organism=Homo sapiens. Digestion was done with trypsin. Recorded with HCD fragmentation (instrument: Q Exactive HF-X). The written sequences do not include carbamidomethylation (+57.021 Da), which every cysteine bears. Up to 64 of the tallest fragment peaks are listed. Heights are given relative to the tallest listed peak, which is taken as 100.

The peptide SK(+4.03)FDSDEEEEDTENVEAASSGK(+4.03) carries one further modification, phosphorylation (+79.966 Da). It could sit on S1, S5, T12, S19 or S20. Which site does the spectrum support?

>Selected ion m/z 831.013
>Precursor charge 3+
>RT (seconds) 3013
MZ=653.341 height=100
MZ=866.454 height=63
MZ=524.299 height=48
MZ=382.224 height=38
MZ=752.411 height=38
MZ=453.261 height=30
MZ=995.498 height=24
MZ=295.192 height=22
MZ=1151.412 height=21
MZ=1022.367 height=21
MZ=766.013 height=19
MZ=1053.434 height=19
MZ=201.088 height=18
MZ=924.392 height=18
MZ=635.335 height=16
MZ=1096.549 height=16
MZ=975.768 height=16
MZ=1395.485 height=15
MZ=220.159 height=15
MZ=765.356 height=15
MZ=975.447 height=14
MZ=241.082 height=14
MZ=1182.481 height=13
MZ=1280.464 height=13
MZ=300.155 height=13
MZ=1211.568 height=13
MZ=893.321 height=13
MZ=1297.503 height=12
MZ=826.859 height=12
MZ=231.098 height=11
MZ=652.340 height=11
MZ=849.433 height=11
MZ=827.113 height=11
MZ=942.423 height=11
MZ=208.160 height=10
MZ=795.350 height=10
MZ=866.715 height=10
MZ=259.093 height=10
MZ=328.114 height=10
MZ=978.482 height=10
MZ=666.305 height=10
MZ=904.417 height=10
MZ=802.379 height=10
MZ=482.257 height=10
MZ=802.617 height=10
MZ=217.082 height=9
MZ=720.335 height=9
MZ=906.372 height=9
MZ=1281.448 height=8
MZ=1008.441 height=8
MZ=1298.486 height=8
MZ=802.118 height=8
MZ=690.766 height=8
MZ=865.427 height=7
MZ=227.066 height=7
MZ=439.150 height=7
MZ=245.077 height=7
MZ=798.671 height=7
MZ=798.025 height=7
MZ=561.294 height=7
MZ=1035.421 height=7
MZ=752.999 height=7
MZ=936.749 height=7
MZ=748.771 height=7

S5 is the modified position, so the peptide reads SK(+4.03)FDS(+79.97)DEEEEDTENVEAASSGK(+4.03). Ion evidence (b(2) at 220.159 and b(4) at 482.257) fits S5, not S1. A fit to b(8) at 1022.367, y(11) at 1096.549 and b(9) at 1151.412 is obtained with S5 and not with T12. Modification at S5 explains y(6) at 524.299, y(7) at 653.341 and y(9) at 866.454; modification at S19 does not.

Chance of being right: 99%
Assignments: 201.088 -> int EA, 208.160 -> y(2), 217.082 -> int DT, 220.159 -> b(2), 227.066 -> int DE-H2O, 231.098 -> int TE, 241.082 -> int EE-H2O, 245.077 -> int DE, 259.093 -> int EE, 295.192 -> y(3), 300.155 -> int VEA, 382.224 -> y(4), 453.261 -> y(5), 482.257 -> b(4), 524.299 -> y(6), 635.335 -> y(7)-H2O, 653.341 -> y(7), 666.305 -> b(6)-H3PO4, 748.771 -> b(12) 2+, 752.411 -> y(8), 795.350 -> b(7)-H3PO4, 849.433 -> y(9)-NH3, 866.454 -> y(9), 893.321 -> b(7), 924.392 -> b(8)-H3PO4, 995.498 -> y(10), 1022.367 -> b(8), 1053.434 -> b(9)-H3PO4, 1096.549 -> y(11), 1151.412 -> b(9), 1182.481 -> b(10)-H3PO4, 1211.568 -> y(12), 1280.464 -> b(10), 1297.503 -> b(11)-H3PO4, 1395.485 -> b(11)